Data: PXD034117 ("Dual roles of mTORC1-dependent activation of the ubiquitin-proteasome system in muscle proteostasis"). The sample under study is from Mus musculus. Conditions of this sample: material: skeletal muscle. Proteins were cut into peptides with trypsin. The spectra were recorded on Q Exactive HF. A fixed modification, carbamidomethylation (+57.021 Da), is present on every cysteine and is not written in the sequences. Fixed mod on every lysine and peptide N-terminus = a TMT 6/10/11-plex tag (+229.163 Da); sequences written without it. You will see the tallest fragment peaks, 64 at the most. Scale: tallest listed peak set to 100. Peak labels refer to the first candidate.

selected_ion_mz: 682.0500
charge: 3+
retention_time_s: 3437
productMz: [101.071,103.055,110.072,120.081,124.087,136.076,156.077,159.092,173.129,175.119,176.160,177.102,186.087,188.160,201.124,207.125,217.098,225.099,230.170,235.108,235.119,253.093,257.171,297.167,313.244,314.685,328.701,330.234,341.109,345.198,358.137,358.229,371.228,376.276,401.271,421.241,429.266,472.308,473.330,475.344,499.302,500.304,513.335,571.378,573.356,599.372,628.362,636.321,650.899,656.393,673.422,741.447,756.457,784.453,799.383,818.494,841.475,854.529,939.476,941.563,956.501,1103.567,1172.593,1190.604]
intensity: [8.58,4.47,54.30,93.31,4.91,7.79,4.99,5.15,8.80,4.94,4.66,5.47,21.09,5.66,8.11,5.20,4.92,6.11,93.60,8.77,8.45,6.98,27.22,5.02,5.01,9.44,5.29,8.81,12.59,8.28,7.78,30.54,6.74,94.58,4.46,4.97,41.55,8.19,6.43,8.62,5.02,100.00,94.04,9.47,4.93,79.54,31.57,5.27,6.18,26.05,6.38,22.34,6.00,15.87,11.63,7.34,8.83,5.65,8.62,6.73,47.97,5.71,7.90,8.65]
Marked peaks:
| m/z | ion |
|---|---|
| 376.276 | y1 +K |
| 513.335 | y2 +H |
| 257.171 | y2 2+ |
| 628.362 | y3 +D |
| 314.685 | y3 2+ |
| 741.447 | y4 +L |
| 371.228 | y4 2+ |
| 854.529 | y5 +L |
| 941.563 | y6 +S |
| 358.229 | b1 +Q |
| 429.266 | b2 +A |
| 500.304 | b3 +A |
| 599.372 | b4 +V |
| 656.393 | b5 +G |
| 784.453 | b6 +Q |
| 841.475 | b7 +G |
| 956.501 | b8 +D |
| 1103.567 | b9 +F |
| 1190.604 | b10 +S |
| 939.476 | b8-NH3 |
| 1172.593 | b10-H2O |
| 330.234 | a1 |
| 401.271 | a2 |
| 472.308 | a3 |
| 571.378 | a4 |
| 756.457 | a6 |
| 173.129 | internal SL-CO |
| 186.087 | internal GQ |
| 201.124 | internal SL |
| 217.098 | internal FS-H2O |
| 225.099 | internal DH-CO |
| 235.108 | internal FS |
| 253.093 | internal DH |
| 358.137 | internal GQGD |
| 101.071 | imm(Q) |
| 110.072 | imm(H) |
| 120.081 | imm(F) |
| 230.170 | tag ion |
ID: QAAVGQGDFSLLDHK (prob. 99%)
Mods: only the fixed ones
Chemical formula: C85[13C]8H148N22[15N]2O27
Intensity explained: 86%
Bond coverage: 14 of 14
From protein: Protein SCO2 homolog, mitochondrial (Sco2, Q8VCL2)
Residues: 85-99
Taxon: Mus musculus